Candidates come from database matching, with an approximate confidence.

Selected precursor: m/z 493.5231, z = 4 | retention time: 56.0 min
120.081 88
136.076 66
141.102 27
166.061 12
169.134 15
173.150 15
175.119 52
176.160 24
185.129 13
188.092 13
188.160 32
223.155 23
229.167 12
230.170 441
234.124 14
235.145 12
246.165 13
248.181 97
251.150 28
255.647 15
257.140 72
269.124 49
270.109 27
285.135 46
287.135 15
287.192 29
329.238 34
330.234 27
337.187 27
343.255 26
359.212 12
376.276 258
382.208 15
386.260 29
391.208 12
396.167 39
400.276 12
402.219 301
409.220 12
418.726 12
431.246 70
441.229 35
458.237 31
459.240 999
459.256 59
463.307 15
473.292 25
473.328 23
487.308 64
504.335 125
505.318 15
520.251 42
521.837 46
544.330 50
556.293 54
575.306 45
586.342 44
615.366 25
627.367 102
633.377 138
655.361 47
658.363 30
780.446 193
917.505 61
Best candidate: (tmt)-GDGPVQGTIHFEQK(tmt) - 99%
Formula: C82[13C]8H141N21[15N]2O26
Calculated mass: 1970.0627 Da
Mass error: +0.3 ppm
Intensity explained: 77%
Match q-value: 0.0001
Organism: Mus musculus
Measured neutral mass: 1970.063 Da
Fragment annotation: {"120.081": "imm(F)", "223.155": "int(IH-CO)", "230.170": "cleaved tag", "251.150": "int(IH)", "257.140": "int(HF-CO)", "269.124": "int(QGT-H2O)", "270.109": "int(DGP)", "285.135": "int(HF)", "287.135": "int(QGT)", "287.192": "b1", "376.276": "y1", "382.208": "int(GPVQ)", "402.219": "b2", "409.220": "int(GTIH)", "431.246": "a3", "441.229": "b3-H2O", "459.240": "b3", "459.256": "y5^2", "487.308": "y2-NH3", "504.335": "y2", "556.293": "b4", "615.366": "y3-H2O", "627.367": "a5", "633.377": "y3", "655.361": "b5", "780.446": "y4", "917.505": "y5"}

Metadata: This one is from Mus musculus. The sample: material: liver. Digestion enzyme: trypsin. The mass spectrometer was Q Exactive HF.